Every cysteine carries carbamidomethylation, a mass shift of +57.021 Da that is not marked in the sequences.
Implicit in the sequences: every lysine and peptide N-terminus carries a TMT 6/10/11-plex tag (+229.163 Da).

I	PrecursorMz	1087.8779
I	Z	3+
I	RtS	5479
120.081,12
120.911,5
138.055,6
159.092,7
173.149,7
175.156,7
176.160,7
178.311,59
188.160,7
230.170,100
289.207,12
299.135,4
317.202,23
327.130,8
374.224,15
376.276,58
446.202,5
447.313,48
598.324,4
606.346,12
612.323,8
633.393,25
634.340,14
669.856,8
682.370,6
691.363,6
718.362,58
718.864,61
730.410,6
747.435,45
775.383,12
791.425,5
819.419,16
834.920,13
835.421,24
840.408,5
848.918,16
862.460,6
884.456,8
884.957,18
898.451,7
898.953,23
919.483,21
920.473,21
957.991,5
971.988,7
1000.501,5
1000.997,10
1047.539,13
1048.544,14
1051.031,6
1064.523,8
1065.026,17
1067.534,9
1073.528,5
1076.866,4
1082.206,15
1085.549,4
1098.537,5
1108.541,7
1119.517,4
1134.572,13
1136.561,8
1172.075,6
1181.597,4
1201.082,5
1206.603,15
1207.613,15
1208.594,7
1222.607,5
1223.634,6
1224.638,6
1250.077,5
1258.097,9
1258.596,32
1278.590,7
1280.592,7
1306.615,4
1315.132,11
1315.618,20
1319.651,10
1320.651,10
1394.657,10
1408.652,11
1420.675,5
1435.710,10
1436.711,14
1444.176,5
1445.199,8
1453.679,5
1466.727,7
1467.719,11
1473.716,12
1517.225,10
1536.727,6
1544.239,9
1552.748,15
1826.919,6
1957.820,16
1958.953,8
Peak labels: 376.276 y1, 447.313 y2, 633.393 y3, 747.435 y4, 862.460 y5, 919.483 y6, 1047.539 y8, 1134.572 y9, 1319.651 y11, 1466.727 y12, 1826.919 y15, 317.202 b1, 374.224 b2, 634.340 b4, 691.363 b5, 819.419 b6, 920.473 b7, 1067.534 b8, 1223.634 b9, 612.323 b9 2+, 1435.710 b11, 718.362 b11 2+, 775.383 b12 2+, 848.918 b13 2+, 898.451 b14 2+, 971.988 b15 2+, 1000.501 b16 2+, 1064.523 b17 2+, 1136.561 b19 2+, 1172.075 b20 2+, 1258.097 b22 2+, 730.410 y4-NH3, 1206.603 b9-NH3, 840.408 b13-NH3 2+, 1306.615 b23-NH3 2+, 289.207 a1, 606.346 a4, 791.425 a6, 1082.206 p-NH3 3+, 327.130 int(PDN), 446.202 int(PYGQ), 120.081 imm(F), 159.092 imm(W), 230.170 whole tag, 718.864 b11 2+ isotope, 1000.997 b16 2+ isotope, 1048.544 y8 isotope, 1065.026 b17 2+ isotope, 1207.613 b9-NH3 isotope, 1224.638 b9 isotope, 1320.651 y11 isotope, 1436.711 b11 isotope, 1467.719 y12 isotope
Best match: SGPYGQTFRPDNFVFGQSGAGN[Deamidated]NWAK
Conf.: almost certain, 99%
Competing matches: nothing close
Modified residues: deamidation on N22
Error: +2.3 ppm
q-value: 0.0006

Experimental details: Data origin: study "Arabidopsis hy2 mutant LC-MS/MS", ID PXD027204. organism=Arabidopsis thaliana. Conditions of this sample: strain: Col-4; material: seedlings; genotype: wild type; medium: half-strength Murashige and Skoog, 1% sucrose, agar; fraction: 5. Protein digestion was performed with trypsin. How were the spectra acquired? On Orbitrap Fusion Lumos, using HCD.